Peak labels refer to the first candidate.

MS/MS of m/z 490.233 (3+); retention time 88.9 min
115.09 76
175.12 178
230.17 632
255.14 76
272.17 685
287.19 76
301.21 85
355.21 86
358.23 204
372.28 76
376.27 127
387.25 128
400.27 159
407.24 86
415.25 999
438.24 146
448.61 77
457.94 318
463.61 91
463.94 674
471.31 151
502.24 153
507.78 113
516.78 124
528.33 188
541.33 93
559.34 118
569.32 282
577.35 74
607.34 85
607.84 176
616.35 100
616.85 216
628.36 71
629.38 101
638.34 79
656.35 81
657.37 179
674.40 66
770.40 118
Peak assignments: y1+ +R 175.12, y2+ +P 272.17, b1+ +(tmt)-A 301.21, b2+ +G 358.23, b3+ +G 415.25, b5+ +PG 569.32, b6+ +S 656.35, b7+ +N 770.40, y2-NH3+ 255.14, y3-H3PO4+ 355.21, y4-H3PO4+ 502.24, b6-H2O+ 638.34, a3+ 387.25, a5+ 541.33, a6+ 628.36, tag ion 230.17
Hits:
- (tmt)-AGGPGSNVM(ox)T(ph)PR (secure, 99%)
Modifications: a TMT 6/10/11-plex tag on the N-terminus, oxidation on M9 and phosphorylation on T10
Source protein: Uncharacterized protein (CHLRE_10g440550v5, A0A2K3DAH4)
Position in protein: 1036-1047
Organism: Chlamydomonas reinhardtii
Observed mass: 1467.677 Da
Residues the ladder does not order: P4-G5, V8-T10

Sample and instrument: The sample material stems from Chlamydomonas reinhardtii. The study asks how the kinase CDKL5 (LF5) is activated by LF2 and how its loss changes cilia in Chlamydomonas. Purified flagella from wild type and lf5 mutant cells, along with CDKL5 mutant and rescued strains, were compared by TMT-labelled proteomics and phosphoproteomics. Each run holds a TMT mix of several strains. The protease here was trypsin. The fragmentation method was HCD.